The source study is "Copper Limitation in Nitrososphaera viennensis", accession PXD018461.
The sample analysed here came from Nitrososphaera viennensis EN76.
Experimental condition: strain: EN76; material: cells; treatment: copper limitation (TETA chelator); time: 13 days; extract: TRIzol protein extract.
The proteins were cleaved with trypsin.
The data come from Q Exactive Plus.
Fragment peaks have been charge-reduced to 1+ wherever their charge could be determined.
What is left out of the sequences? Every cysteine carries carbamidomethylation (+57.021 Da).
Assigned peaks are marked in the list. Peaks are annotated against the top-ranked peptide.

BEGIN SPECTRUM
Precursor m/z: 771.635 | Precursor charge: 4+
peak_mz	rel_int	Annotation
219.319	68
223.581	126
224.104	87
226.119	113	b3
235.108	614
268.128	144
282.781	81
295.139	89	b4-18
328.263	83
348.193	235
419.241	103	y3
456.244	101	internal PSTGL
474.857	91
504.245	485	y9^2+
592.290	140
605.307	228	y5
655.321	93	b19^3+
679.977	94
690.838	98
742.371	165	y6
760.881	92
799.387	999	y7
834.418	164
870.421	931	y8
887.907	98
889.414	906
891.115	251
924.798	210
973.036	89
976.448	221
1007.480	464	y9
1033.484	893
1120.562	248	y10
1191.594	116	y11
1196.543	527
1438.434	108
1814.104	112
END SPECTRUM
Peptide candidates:
#1 AGPSTGLPTRHEQGDLQFAIHAGHGEFPR | 0.90
PTMs: none
Matched intensity: 43%
Backbone bonds with an ion: 9 of 28
Observed mass: 3082.511 Da
Stretches of unproven order: A1-P3, S4-F18, G25-E26, F27-R29